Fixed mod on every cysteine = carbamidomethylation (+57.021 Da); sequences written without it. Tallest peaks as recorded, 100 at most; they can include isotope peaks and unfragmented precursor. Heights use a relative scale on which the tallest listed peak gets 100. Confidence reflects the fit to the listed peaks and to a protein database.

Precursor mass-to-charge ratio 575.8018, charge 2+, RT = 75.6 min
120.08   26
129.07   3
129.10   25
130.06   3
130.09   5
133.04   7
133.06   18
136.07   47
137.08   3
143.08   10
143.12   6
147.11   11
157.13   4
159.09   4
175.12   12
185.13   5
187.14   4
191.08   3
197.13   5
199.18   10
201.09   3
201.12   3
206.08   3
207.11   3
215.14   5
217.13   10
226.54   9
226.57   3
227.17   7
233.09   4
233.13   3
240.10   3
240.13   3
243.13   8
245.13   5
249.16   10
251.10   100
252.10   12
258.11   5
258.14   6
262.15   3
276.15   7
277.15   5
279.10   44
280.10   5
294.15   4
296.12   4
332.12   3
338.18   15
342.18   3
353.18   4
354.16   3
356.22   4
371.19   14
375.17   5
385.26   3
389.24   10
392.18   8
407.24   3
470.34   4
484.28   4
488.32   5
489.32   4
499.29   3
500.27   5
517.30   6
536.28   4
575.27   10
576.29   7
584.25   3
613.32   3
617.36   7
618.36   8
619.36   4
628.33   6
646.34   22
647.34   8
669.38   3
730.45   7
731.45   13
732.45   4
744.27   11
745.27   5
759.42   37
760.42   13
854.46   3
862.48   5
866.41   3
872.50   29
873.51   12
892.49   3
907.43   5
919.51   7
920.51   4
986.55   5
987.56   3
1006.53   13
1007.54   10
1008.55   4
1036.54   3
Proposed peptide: DYLLEQLEK (prob. 0.99)
PTMs: none | Elemental formula: C52H83N11O18 | Calculated monoisotopic mass: 1149.5918 Da | Precursor error: -2.4 ppm | Explained intensity: 58% | Backbone bonds with an ion: 7 of 8 | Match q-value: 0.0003 | From protein: AAA-ATPase-like domain-containing protein (Ferpe_1723, H9UE36) | Protein positions: 247-255 | Neutral mass: 1149.589 Da | Order taken from the database: D1-Y2
Explained peaks: 129.10 is y1-H2O, 130.09 is y1-NH3, 136.07 is imm. Y, 137.08 is imm. Y iso1, 147.11 is y1, 199.18 is int. LL-CO, 215.14 is int. LE-CO, 227.17 is int. LL, 240.10 is int. EQ-H2O, 243.13 is int. LE, 249.16 is int. YL-CO, 251.10 is a2, 252.10 is a2 iso1, 258.11 is int. EQ, 258.14 is y2-H2O, 276.15 is y2, 277.15 is int. YL, 279.10 is b2, 280.10 is b2 iso1, 353.18 is int. LEQ-H2O, 356.22 is int. LLE, 371.19 is int. LEQ, 389.24 is y3, 392.18 is b3, 484.28 is int. LLEQ, 499.29 is y4-H2O, 500.27 is y4-NH3, 517.30 is y4, 628.33 is y5-H2O, 646.34 is y5, 647.34 is y5 iso1, 759.42 is y6, 760.42 is y6 iso1, 872.50 is y7, 873.51 is y7 iso1
Looks chimeric with: GVHIEICGICMDYR (3+, m/z 574.93): 175.12 is y1, 294.15 is b3, 338.18 is y2, 407.24 is b4, 536.28 is b5, 584.25 is y4, 744.27 is y5, 866.41 is b8

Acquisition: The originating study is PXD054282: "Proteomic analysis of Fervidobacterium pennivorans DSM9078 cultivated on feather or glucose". The sample was obtained from Fervidobacterium pennivorans DSM 9078. Recorded for this sample: strain: DSM 9078; genome: CP003260. The digesting enzyme was trypsin. Instrument of acquisition: Orbitrap Exploris 480.